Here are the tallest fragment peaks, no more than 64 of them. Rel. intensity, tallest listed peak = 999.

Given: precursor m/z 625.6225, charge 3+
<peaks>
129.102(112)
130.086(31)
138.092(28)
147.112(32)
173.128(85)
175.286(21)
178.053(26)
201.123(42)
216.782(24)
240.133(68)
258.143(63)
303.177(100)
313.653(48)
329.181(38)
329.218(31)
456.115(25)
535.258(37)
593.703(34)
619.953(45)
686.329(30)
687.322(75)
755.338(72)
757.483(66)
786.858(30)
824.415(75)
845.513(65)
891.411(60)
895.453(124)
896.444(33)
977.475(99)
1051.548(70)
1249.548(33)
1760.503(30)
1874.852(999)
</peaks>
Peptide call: (fo)-NRPFGSFGTQEHADAGR (very weak, 25%); else NRPFGS(fo)FGTQEHADAGR (very weak, 15%)
Neutral mass: 1873.846 Da
Assignments (best match):
<peaks>
129.102(112) <?>
130.086(31) <?>
138.092(28) <?>
147.112(32) <?>
173.128(85) <?>
175.286(21) <?>
178.053(26) <?>
201.123(42) <?>
216.782(24) <?>
240.133(68) <?>
258.143(63) <?>
303.177(100) <y3>
313.653(48) <y6(2+)>
329.181(38) <?>
329.218(31) <?>
456.115(25) <?>
535.258(37) <?>
593.703(34) <?>
619.953(45) <parent-17(3+)>
686.329(30) <?>
687.322(75) <b6>
755.338(72) <y7>
757.483(66) <?>
786.858(30) <b14(2+)>
824.415(75) <?>
845.513(65) <?>
891.411(60) <b8>
895.453(124) <?>
896.444(33) <?>
977.475(99) <?>
1051.548(70) <?>
1249.548(33) <b11>
1760.503(30) <?>
1874.852(999) <parent>
</peaks>

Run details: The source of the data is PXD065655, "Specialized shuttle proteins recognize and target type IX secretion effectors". The sample was taken from Flavobacterium johnsoniae. Sample details: strain: CJ1827 (streptomycin-resistant derivative of ATCC 17061); material: cell lysate; medium: Casitone Yeast Extract (CYE); extract: anti-GFP co-immunoprecipitation after DSSO cross-linking. The protease here was trypsin. Mass spectrometer used: Q Exactive Plus. Fragments with a clear isotope pattern were recalculated as singly charged ions.